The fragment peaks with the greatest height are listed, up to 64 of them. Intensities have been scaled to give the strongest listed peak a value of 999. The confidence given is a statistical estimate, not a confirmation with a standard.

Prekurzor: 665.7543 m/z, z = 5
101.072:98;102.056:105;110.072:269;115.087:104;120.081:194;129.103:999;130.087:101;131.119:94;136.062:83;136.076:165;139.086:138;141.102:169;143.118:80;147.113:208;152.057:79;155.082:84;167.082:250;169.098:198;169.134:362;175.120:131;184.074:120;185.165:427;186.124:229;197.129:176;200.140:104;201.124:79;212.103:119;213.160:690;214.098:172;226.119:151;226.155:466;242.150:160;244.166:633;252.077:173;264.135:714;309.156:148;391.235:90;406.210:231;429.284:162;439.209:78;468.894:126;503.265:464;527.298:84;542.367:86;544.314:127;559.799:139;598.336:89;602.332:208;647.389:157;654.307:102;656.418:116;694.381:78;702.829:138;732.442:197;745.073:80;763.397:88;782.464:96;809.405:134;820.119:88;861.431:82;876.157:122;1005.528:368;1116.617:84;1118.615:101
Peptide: AAS(ph)PPPVPAPKPQQSNDVAVPRPSTVNLGKPK
Posterior probability: 90%
Runners-up: none in contention
Monoisotopic mass: 3323.7391 Da
Bonds covered: 8 of 31
Protein match: Transcription initiation factor TFIID subunit 2 (NCU02052, V5IP24)
Location: 1353-1384
Protein's organism: Neurospora crassa
Peaks accounted for: [(147.113, "y1"), (244.166, "y2"), (429.284, "y4"), (542.367, "y5"), (656.418, "y6"), (647.389, "y12^2"), (732.442, "y14^2"), (1116.617, "y21^2"), (129.103, "y1-H2O"), (130.087, "y1-NH3"), (226.155, "y2-H2O"), (212.103, "b3-H3PO4"), (309.156, "b4-H3PO4"), (406.210, "b5-H3PO4"), (503.265, "b6-H3PO4"), (602.332, "b7-H3PO4"), (115.087, "a2"), (391.235, "internal PPPV"), (101.072, "Imm-Q")]

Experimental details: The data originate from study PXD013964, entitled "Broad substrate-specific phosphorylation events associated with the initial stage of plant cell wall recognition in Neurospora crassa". The biological source of the sample is Neurospora crassa. Experimental condition: strain: FGSC 2489; genotype: wild type; medium: Vogel's salts, pre-grown on 2% sucrose; treatment: D-xylose; dose: 2 mM; time: 2 minute; extract: IMAC phosphopeptide enrichment. Digestion: trypsin. Instrument | Q Exactive.